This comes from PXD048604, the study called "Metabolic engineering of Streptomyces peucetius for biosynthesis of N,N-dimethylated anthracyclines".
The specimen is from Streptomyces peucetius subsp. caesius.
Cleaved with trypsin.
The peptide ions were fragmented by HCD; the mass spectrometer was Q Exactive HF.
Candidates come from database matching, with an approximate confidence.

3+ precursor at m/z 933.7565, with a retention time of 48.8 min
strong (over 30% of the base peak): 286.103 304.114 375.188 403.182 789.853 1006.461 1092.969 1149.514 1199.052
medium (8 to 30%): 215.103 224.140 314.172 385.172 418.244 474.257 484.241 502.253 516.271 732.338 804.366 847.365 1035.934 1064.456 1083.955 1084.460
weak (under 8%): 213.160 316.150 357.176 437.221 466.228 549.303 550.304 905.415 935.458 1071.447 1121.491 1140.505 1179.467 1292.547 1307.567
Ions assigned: 418.244: y4, 804.366: y7, 905.415: y8, 1006.461: y9, 1121.491: y10, 1307.567: y11, 732.338: y12++, 789.853: y13++, 847.365: y14++, 1064.456: y18++, 1092.969: y19++, 1149.514: y20++, 1199.052: y21++, 304.114: b3, 403.182: b4, 502.253: b5, 1083.955: y19-H2O++, 1084.460: y19-NH3++, 1140.505: y20-H2O++, 286.103: b3-H2O, 385.172: b4-H2O, 484.241: b5-H2O, 375.188: a4, 474.257: a5, 213.160: internal VL, 215.103: internal DV, 314.172: internal DVV, 316.150: internal TDV
Sequence: STDVVLGGTFEDDRWDTTPC[Carbamidomethyl]EATAR
Reliability: almost certain, 99%
Lower-ranked matches: none found
Modified residues: carbamidomethylation on C20 | Molecular formula: C117H179N33O45S | Precursor mass error: +0.8 ppm | Matched intensity: 90% | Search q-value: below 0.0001 | Neutral mass: 2798.248 Da